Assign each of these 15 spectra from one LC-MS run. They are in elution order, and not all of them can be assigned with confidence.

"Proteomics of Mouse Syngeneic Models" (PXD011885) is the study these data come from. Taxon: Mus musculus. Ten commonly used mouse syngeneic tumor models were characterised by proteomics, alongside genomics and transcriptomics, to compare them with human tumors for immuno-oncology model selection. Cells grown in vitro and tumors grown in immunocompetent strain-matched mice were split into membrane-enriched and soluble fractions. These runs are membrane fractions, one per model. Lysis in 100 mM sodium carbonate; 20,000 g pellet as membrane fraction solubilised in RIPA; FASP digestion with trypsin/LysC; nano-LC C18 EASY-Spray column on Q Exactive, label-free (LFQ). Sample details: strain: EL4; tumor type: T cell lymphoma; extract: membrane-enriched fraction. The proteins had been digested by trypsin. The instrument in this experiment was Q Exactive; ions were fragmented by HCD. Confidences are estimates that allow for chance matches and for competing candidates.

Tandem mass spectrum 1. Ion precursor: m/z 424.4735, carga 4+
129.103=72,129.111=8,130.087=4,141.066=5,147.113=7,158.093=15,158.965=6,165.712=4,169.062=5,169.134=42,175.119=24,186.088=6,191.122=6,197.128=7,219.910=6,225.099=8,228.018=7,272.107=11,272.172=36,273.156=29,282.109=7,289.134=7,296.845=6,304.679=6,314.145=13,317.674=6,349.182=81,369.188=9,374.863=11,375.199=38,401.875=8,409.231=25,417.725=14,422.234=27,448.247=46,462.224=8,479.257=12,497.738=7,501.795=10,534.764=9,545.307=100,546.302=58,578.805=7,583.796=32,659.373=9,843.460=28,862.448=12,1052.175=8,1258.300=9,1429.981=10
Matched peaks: 175.12 (y_1); 349.18 (y_3); 448.25 (y_4); 545.31 (y_5); 273.16 (y_5++); 289.13 (b_2); 158.09 (y_1-NH3); 272.11 (b_2-NH3)
Candidates:
#1 KC(cam)PESHSKPVPVSSR - strong
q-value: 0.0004

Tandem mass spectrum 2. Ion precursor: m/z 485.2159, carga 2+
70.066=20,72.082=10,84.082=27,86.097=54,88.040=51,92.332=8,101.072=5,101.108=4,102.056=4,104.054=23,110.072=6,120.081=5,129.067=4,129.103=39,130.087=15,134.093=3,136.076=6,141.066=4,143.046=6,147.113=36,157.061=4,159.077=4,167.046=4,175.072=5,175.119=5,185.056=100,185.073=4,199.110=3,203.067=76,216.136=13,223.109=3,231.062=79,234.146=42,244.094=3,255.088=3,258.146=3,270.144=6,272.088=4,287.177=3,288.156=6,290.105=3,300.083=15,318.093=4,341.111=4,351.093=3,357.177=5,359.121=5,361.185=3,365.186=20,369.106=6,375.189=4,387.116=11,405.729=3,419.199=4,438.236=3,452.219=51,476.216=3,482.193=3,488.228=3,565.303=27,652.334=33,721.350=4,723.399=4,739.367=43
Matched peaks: 147.11 (y_1); 234.15 (y_2); 365.19 (y_3); 452.22 (y_4); 565.30 (y_5); 652.33 (y_6); 739.37 (y_7); 231.06 (b_2); 318.09 (b_3); 129.10 (y_1-H2O); 130.09 (y_1-NH3); 216.14 (y_2-H2O); 721.35 (y_7-H2O); 361.19 (y_7-H2O++); 300.08 (b_3-H2O); 387.12 (b_4-H2O); 88.04 (a_1); 203.07 (a_2); 157.06 (int(SS-H2O)); 175.07 (int(SS)); 270.14 (int(SSL-H2O)); 288.16 (int(SSL)); 375.19 (int(SSLS)); 419.20 (int(SLSM)); 84.08 (imm. K-NH3); 86.10 (imm. L/I); 101.11 (imm. K); 104.05 (imm. M)
Candidates:
#1 DDSSLSMSK - very strong
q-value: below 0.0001

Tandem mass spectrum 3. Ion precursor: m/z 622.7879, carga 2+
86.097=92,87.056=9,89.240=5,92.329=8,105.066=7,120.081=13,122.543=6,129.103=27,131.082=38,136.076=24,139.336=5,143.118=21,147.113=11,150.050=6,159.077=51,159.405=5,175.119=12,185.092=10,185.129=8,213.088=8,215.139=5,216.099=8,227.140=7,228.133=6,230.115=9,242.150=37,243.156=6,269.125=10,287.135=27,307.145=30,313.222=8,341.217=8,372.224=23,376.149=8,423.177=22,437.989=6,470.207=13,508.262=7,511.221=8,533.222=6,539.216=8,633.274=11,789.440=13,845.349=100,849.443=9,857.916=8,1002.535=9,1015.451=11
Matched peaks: 147.11 (y_1); 307.15 (y_2); 470.21 (y_3); 633.27 (y_4); 845.35 (y_6); 423.18 (y_6++); 1015.45 (y_8); 159.08 (b_2); 230.12 (b_3); 287.14 (b_4); 129.10 (y_1-H2O); 269.13 (b_4-H2O); 131.08 (a_2); 185.09 (int(PD-CO)); 213.09 (int(PD)); 242.15 (int(AGL)); 376.15 (int(PDY)); 539.22 (int(PDYY)); 86.10 (imm. L/I); 136.08 (imm. Y)
Candidates:
#1 SAAGLPDYYC(cam)K - very strong
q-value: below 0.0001

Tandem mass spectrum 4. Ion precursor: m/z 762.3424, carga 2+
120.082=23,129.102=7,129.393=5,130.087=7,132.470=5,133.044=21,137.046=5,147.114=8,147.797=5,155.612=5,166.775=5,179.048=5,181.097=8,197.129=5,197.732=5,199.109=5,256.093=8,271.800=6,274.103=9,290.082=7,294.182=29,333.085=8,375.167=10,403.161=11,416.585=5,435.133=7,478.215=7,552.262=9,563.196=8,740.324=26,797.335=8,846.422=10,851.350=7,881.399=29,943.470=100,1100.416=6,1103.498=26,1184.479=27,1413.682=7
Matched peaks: 147.11 (y_1); 478.22 (y_4); 846.42 (y_8); 943.47 (y_9); 1103.50 (y_10); 552.26 (y_10++); 274.10 (b_3); 129.10 (y_1-H2O); 130.09 (y_1-NH3); 256.09 (b_3-H2O); 403.16 (b_4-H2O); 563.20 (b_5-H2O); 181.10 (int(PT-H2O)); 199.11 (int(PT)); 120.08 (imm. F); 133.04 (imm. C(cam))
Candidates:
#1 GDTFC(cam)PGPTLSEDK - strong
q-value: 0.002

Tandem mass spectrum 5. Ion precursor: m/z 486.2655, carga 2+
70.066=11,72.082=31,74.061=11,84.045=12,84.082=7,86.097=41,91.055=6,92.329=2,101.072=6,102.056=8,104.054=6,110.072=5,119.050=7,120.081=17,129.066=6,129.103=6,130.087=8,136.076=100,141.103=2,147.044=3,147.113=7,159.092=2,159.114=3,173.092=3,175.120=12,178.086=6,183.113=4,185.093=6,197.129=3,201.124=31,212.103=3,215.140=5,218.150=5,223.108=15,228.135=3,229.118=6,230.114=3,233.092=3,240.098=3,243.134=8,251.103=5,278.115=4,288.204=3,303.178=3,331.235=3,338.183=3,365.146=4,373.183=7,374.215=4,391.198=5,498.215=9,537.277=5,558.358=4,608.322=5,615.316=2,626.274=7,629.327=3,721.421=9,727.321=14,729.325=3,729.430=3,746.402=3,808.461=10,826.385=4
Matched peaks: 147.11 (y_1); 218.15 (y_2); 331.24 (y_3); 558.36 (y_5); 721.42 (y_6); 808.46 (y_7); 251.10 (b_2); 129.10 (y_1-H2O); 130.09 (y_1-NH3); 201.12 (y_2-NH3); 233.09 (b_2-H2O); 223.11 (a_2); 228.14 (int(NL)); 278.12 (int(YN)); 365.15 (int(SYN)); 391.20 (int(YNL)); 84.08 (imm. K-NH3); 86.10 (imm. L/I); 136.08 (imm. Y)
Candidates:
#1 YSYNLLAK - very strong
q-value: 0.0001

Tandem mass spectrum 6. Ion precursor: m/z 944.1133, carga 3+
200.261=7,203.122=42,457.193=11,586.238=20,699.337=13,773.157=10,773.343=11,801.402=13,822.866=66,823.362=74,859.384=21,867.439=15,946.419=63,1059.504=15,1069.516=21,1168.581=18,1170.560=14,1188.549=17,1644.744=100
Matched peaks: 859.38 (y_7); 946.42 (y_8); 1059.50 (y_9); 1188.55 (y_10); 1644.74 (y_14); 822.87 (y_14++); 801.40 (b_9); 1069.52 (b_12-H2O); 1168.58 (b_13-H2O); 203.12 (a_2); 586.24 (int(PTEEE)); 823.36 (y_14++ M+1)
Candidates:
#1 MVGGGLQSAQASVPTEEELSSTEEEHK - weak

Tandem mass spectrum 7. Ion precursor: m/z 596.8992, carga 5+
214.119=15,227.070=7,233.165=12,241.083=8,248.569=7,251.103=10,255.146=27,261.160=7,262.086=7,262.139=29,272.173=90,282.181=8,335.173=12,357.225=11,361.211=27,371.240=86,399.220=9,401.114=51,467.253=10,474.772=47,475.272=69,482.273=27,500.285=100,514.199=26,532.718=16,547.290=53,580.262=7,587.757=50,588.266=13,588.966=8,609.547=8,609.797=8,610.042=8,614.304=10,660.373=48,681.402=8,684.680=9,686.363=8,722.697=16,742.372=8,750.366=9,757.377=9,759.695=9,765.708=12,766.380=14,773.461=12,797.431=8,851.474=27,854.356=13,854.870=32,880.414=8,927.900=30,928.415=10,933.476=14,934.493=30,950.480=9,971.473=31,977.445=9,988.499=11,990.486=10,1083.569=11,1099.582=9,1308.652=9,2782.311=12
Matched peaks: 272.17 (y_2); 371.24 (y_3); 500.29 (y_4); 686.36 (y_5); 357.23 (b_3); 614.30 (b_5); 742.37 (b_6); 971.47 (b_8); 1099.58 (b_9); 722.70 (b_17+++); 765.71 (b_18+++); 255.15 (y_2-NH3); 482.27 (y_4-H2O); 335.17 (y_5-NH3++)
Candidates:
#1 LSRPC(cam)QTQKPQKPWWEDEWEVPR - strong
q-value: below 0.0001

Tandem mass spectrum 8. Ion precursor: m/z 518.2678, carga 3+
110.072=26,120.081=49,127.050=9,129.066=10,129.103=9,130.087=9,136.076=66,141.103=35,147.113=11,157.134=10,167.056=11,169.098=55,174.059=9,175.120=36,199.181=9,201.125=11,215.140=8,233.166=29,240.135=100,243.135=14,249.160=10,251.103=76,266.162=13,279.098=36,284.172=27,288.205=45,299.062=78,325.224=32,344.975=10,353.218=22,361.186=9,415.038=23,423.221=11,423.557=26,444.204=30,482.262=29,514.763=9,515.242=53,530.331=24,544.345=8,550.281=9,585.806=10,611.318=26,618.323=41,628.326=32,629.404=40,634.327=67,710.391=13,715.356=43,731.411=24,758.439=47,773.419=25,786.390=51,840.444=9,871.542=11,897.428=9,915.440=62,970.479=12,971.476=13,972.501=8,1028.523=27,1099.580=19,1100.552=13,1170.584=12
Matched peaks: 147.11 (y_1); 284.17 (y_2); 444.20 (y_3); 515.24 (y_4); 628.33 (y_5); 715.36 (y_6); 786.39 (y_7); 915.44 (y_8); 1028.52 (y_9); 514.76 (y_9++); 550.28 (y_10++); 1170.58 (y_11); 585.81 (y_11++); 634.33 (y_12++); 423.22 (y_12+++); 129.10 (y_1-H2O); 130.09 (y_1-NH3); 266.16 (y_2-H2O); 897.43 (y_8-H2O); 240.14 (int(PAA)); 353.22 (int(LPAA)); 482.26 (int(PAALE)); 110.07 (imm. H)
Candidates:
#1 GDLPAALEASIAC(cam)HK - very strong
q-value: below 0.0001

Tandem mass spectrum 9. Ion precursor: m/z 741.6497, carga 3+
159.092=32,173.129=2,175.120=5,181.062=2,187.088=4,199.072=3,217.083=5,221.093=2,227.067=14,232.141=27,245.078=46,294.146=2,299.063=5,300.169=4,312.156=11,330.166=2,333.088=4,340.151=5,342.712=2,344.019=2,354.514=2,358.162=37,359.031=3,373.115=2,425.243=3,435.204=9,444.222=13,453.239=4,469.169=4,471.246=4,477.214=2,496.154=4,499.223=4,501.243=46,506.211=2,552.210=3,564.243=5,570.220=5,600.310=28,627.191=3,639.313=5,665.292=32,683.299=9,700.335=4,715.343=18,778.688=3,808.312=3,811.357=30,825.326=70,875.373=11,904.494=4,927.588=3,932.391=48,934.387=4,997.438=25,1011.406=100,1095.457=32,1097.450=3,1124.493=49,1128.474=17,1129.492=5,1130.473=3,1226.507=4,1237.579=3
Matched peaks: 175.12 (y_1); 232.14 (y_2); 444.22 (y_4); 501.24 (y_5); 600.31 (y_6); 715.34 (y_7); 875.37 (y_8); 932.39 (y_9); 1095.46 (y_10); 1226.51 (y_11); 245.08 (b_2); 469.17 (b_4); 570.22 (b_5); 683.30 (b_6); 811.36 (b_7); 997.44 (b_8); 499.22 (b_8++); 1128.47 (b_9); 227.07 (b_2-H2O); 552.21 (b_5-H2O); 665.29 (b_6-H2O); 217.08 (a_2); 221.09 (int(YG)); 333.09 (int(GC(cam)D)); 496.15 (int(YGC(cam)D)); 159.09 (imm. W)
Candidates:
#1 DESHTLQWMYGC(cam)DVGPDGR - very strong
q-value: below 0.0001

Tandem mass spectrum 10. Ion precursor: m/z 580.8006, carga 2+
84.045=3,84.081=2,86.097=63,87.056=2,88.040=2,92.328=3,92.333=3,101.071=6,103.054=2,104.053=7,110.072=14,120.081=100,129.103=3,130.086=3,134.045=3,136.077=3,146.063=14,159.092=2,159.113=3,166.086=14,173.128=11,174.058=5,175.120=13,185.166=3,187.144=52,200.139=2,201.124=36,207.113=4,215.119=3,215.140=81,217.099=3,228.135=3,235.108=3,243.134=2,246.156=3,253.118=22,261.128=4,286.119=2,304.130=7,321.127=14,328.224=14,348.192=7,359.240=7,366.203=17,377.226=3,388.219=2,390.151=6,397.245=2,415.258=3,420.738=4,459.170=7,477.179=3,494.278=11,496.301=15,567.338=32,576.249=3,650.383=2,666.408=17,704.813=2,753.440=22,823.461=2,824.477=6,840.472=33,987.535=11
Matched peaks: 175.12 (y_1); 246.16 (y_2); 359.24 (y_3); 496.30 (y_4); 567.34 (y_5); 666.41 (y_6); 753.44 (y_7); 377.23 (y_7++); 840.47 (y_8); 420.74 (y_8++); 987.54 (y_9); 494.28 (y_9++); 174.06 (b_1); 321.13 (b_2); 390.15 (b_3-H2O); 477.18 (b_4-H2O); 576.25 (b_5-H2O); 146.06 (a_1); 207.11 (int(FS-CO)); 217.10 (int(FS-H2O)); 235.11 (int(FS)); 86.10 (imm. L/I); 104.05 (imm. M); 110.07 (imm. H); 120.08 (imm. F)
Candidates:
#1 (ac)-MFSSVAHLAR - very strong
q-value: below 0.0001

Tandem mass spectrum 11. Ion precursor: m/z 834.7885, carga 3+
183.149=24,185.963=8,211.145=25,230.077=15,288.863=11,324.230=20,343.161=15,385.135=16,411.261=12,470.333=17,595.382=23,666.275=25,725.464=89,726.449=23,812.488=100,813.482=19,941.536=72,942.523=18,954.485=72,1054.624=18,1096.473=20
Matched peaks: 470.33 (y_4); 725.46 (y_7); 812.49 (y_8); 941.54 (y_9); 1054.62 (y_10); 954.49 (y_19++); 595.38 (b_6); 183.15 (int(PL-CO)); 211.15 (int(PL)); 324.23 (int(PLL)); 343.16 (int(SPTG)); 385.14 (int(PDGD)); 411.26 (int(PLLS))
Candidates:
#1 LAPLLSPPSPDGDSTLESPTGPLLK - strong
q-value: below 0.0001

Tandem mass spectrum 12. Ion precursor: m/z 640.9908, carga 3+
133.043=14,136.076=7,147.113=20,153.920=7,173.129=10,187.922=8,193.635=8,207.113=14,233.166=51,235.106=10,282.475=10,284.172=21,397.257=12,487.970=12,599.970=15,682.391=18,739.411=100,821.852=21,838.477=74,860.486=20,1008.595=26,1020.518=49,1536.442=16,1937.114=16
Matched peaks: 147.11 (y_1); 284.17 (y_2); 397.26 (y_3); 682.39 (y_6); 739.41 (y_7); 838.48 (y_8); 173.13 (a_2); 207.11 (int(SF-CO)); 235.11 (int(SF)); 133.04 (imm. C(cam))
Candidates:
#1 ISFEEFC(cam)AVVGGLDIHK - strong
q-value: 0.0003

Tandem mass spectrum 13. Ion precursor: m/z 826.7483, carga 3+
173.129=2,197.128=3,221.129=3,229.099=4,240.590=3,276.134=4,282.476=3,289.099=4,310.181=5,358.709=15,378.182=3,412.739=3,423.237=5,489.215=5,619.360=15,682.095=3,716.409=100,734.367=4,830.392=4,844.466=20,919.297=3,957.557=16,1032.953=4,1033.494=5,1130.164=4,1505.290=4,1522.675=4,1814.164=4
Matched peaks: 423.24 (y_3); 619.36 (y_5); 310.18 (y_5++); 716.41 (y_6); 358.71 (y_6++); 844.47 (y_7); 957.56 (y_8); 489.22 (b_4); 830.39 (b_7); 173.13 (a_2); 197.13 (int(PV)); 229.10 (int(PM)); 276.13 (int(FQ)); 289.10 (int(C(cam)Q))
Candidates:
#1 LSC(cam)QPMLSVDDFQLQPPVTFR - strong
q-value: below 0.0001

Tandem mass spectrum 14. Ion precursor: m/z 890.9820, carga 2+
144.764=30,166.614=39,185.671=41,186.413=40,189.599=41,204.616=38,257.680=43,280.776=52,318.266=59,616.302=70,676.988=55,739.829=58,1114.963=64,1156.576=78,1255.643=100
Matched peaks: 1156.58 (y_9); 1255.64 (y_10)
Candidates:
#1 GLLELVEFYQQNSLK - weak

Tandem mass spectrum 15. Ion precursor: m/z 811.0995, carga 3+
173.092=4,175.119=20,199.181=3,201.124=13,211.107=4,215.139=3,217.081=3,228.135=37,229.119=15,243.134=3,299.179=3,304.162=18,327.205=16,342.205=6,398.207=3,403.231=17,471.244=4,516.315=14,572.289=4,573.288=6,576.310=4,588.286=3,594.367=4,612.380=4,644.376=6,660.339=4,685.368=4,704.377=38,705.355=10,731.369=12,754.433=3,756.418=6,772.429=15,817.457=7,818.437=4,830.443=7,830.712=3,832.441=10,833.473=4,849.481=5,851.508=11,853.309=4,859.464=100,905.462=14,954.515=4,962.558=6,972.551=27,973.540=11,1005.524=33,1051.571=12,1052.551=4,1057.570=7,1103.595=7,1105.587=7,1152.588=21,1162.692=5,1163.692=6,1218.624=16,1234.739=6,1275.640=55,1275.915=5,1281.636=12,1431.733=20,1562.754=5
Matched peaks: 175.12 (y_1); 304.16 (y_2); 403.23 (y_3); 516.32 (y_4); 644.38 (y_5); 772.43 (y_6); 859.46 (y_7); 972.55 (y_8); 1103.60 (y_9); 1218.62 (y_10); 1275.64 (y_11); 1431.73 (y_13); 1562.75 (y_14); 228.14 (b_2); 327.21 (b_3); 612.38 (b_6); 756.42 (b_8); 1057.57 (b_11); 754.43 (y_6-H2O); 211.11 (b_2-NH3); 594.37 (b_6-H2O); 851.51 (b_9-H2O); 173.09 (int(TA)); 201.12 (int(SL)); 215.14 (int(LT)); 229.12 (int(VE)); 342.21 (int(LVE))
Candidates:
#1 VQVLTAGSLMGVGDMISQQLVER - very strong
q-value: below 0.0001